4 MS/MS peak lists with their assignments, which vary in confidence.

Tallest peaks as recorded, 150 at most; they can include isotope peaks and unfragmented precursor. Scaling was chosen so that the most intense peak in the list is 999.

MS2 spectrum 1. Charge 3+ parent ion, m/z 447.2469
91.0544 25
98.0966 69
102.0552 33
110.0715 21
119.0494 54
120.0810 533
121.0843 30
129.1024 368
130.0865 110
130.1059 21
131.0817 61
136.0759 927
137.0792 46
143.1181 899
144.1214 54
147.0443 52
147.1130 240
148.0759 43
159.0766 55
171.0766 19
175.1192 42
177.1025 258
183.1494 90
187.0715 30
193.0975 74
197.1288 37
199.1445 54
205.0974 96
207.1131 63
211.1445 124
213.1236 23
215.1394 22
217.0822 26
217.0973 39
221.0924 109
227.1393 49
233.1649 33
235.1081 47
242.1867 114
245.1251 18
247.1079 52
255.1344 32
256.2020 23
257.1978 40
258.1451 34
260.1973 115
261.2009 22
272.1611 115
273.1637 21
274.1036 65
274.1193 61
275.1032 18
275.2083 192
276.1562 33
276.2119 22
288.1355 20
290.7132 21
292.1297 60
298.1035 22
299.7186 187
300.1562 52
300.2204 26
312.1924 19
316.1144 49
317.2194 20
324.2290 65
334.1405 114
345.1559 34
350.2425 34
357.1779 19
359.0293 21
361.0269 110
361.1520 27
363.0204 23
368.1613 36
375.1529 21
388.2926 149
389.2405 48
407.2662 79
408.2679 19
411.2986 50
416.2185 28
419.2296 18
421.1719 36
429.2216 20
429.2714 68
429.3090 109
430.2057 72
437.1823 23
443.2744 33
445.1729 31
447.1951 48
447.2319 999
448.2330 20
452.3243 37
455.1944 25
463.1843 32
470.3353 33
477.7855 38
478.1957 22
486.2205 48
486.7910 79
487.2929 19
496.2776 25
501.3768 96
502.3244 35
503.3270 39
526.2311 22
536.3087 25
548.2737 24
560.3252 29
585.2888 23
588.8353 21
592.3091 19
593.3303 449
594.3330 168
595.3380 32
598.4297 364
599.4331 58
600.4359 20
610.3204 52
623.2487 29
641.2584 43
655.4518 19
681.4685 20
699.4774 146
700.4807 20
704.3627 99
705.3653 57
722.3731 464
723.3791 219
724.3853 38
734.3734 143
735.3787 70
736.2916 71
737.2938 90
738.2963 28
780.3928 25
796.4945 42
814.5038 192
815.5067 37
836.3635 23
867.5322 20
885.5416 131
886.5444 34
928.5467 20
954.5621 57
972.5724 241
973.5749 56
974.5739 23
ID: no confident match
Measured neutral mass: 1338.719 Da

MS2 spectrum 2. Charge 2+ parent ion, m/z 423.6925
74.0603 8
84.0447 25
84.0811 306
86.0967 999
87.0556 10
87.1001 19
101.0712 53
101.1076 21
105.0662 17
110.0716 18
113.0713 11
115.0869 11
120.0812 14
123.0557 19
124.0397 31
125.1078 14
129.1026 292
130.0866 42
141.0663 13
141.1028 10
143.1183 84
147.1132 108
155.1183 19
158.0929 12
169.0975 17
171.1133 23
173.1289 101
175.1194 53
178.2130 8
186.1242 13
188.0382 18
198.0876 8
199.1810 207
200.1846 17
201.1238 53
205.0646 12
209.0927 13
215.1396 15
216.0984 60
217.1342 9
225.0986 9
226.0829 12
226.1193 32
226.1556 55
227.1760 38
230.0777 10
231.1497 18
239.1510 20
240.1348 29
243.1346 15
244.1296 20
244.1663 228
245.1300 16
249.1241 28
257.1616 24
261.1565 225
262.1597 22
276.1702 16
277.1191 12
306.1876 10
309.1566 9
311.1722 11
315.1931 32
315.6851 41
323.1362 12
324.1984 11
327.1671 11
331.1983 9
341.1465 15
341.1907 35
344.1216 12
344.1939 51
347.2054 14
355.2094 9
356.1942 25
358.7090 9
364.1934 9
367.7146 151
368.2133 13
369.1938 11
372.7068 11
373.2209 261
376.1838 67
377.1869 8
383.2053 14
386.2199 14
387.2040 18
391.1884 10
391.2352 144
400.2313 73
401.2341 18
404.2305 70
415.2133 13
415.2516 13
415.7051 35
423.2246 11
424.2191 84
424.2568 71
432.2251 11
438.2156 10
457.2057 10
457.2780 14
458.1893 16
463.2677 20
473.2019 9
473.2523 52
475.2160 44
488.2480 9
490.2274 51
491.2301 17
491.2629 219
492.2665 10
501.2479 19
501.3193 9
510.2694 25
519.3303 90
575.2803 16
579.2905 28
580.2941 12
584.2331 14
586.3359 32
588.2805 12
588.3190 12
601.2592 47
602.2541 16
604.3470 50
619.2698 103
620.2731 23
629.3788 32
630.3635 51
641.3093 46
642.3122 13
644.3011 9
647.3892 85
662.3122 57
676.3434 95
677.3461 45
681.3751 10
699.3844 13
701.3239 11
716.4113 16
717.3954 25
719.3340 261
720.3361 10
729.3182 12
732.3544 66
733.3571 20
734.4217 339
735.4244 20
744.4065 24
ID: unidentified
Measured neutral mass: 845.370 Da

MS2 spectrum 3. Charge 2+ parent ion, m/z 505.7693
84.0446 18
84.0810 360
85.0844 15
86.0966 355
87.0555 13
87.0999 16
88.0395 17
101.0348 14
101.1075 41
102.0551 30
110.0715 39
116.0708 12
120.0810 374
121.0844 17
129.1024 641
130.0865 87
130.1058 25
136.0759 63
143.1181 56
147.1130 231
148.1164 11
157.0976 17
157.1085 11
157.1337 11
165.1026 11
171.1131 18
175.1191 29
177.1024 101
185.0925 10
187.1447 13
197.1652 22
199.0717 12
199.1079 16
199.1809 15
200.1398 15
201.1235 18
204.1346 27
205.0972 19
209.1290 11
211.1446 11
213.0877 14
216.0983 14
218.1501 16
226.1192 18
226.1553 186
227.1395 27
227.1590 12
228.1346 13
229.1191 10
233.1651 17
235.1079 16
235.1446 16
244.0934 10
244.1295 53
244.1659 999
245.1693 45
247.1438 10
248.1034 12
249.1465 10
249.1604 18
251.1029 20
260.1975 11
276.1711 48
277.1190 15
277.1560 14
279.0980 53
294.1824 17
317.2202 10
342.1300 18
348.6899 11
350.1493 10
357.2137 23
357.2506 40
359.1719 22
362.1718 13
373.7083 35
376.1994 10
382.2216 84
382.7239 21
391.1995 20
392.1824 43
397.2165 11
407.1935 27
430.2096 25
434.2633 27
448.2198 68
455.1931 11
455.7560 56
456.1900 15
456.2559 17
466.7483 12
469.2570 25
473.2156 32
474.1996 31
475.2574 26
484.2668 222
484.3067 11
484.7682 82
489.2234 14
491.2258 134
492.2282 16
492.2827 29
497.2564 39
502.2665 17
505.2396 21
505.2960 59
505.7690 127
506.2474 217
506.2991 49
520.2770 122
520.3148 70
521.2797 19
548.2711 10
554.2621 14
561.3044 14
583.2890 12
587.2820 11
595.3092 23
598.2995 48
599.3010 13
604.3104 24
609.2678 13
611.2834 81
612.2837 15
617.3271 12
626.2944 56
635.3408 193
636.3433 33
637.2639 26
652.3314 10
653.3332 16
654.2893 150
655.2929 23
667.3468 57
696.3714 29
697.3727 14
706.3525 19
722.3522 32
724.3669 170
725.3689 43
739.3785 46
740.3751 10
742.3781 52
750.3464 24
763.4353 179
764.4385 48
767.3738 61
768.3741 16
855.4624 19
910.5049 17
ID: (ac)-GFKDYLPK with an M+1 precursor [0.90]
Theoretical neutral mass: 1008.5280 Da | Measured neutral mass: 1009.524 Da (M+1 peak) | Residues whose order the peaks leave open: none
Peak identities: 244.1659 [y2] | 129.1024 [y1-H2O] | 120.0810 [imm. F] | 84.0810 [imm. K-NH3] | 86.0966 [imm. L/I] | 147.1130 [y1] | 635.3408 [y5] | 226.1553 [y2-H2O] | 763.4353 [y6] | 520.2770 [internal KDYL] | 130.0865 [y1-NH3] | 382.2216 [y6++] | 520.3148 [y4] | 136.0759 [imm. Y] | 455.7560 [y7++] | 279.0980 [internal DY] | 244.1295 [internal KD] | 276.1711 [internal FK] | 764.4385 [y6 M+1] | 245.1693 [y2 M+1] | 392.1824 [internal DYL] | 101.1075 [imm. K] | 357.2506 [y3] | 373.7083 [y6-NH3++] | 636.3433 [y5 M+1] | 227.1395 [y2-NH3] | 407.1935 [internal KDY] | 130.1058 [y1-H2O M+1] | 382.7239 [y6++ M+1] | 251.1029 [internal DY-CO] | 391.1995 [internal FKD] | 521.2797 [internal KDYL M+1] | 249.1604 [internal YL-CO] | 121.0844 [imm. F M+1] | 910.5049 [y7] | 88.0395 [imm. D] | 456.2559 [y7++ M+1] | 87.0999 [imm. L/I M+1] | 85.0844 [imm. K-NH3 M+1] | 277.1560 [internal YL] | 554.2621 [internal FKDY] | 227.1590 [y2-H2O M+1] | 617.3271 [y5-H2O] | 211.1446 [internal LP] | 148.1164 [y1 M+1]

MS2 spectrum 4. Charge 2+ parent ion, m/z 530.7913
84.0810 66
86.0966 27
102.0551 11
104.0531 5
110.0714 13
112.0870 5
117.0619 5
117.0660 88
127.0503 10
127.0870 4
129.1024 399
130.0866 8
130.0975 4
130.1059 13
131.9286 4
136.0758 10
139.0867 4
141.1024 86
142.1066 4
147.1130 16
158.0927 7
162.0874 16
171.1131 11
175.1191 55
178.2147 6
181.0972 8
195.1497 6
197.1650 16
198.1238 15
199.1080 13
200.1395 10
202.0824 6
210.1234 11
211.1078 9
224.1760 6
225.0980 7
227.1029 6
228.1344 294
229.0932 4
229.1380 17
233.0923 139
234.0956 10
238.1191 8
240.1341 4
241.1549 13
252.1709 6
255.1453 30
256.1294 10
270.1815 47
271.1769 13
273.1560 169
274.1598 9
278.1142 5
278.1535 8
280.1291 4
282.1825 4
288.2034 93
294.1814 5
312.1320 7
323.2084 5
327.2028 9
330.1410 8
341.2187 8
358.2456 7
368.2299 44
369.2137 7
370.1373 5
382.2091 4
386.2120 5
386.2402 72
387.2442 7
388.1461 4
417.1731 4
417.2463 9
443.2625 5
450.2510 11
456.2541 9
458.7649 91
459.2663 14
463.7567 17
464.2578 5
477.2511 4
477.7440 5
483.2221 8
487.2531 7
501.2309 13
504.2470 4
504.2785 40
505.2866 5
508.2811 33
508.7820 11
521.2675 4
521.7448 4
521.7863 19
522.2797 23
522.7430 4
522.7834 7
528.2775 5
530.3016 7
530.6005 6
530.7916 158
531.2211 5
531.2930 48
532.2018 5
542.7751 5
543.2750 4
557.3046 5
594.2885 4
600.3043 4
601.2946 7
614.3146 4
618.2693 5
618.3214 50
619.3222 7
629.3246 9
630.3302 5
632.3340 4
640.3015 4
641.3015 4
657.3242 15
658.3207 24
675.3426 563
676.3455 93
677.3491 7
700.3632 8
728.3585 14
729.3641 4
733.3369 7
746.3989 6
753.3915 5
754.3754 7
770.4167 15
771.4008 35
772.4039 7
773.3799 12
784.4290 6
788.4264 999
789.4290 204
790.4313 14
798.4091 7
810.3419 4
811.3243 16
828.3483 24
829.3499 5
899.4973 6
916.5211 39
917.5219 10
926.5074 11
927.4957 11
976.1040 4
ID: (ac)-TKLNEKER with an M+1 precursor [0.90]
Theoretical neutral mass: 1058.5720 Da | Measured neutral mass: 1059.568 Da (M+1 peak) | Residues whose order the peaks leave open: N4-E7
Peak identities: 788.4264 [y6] | 675.3426 [y5] | 228.1344 [internal LN] | 789.4290 [y6 M+1] | 676.3455 [y5 M+1] | 458.7649 [y7++] | 84.0810 [imm. K-NH3] | 175.1191 [y1] | 916.5211 [y7] | 771.4008 [y6-NH3] | 86.0966 [imm. L/I] | 658.3207 [y5-NH3] | 229.1380 [internal LN M+1] | 770.4167 [y6-H2O] | 790.4313 [y6 M+2] | 459.2663 [y7++ M+1] | 501.2309 [internal NEKE] | 102.0551 [imm. E] | 450.2510 [y7-NH3++] | 200.1395 [internal LN-CO] | 917.5219 [y7 M+1] | 677.3491 [y5 M+2] | 772.4039 [y6-NH3 M+1] | 158.0927 [y1-NH3] | 530.3016 [parent++] | 899.4973 [y7-NH3] | 112.0870 [imm. R-NH3]

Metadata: The origin of the sample is Borreliella burgdorferi. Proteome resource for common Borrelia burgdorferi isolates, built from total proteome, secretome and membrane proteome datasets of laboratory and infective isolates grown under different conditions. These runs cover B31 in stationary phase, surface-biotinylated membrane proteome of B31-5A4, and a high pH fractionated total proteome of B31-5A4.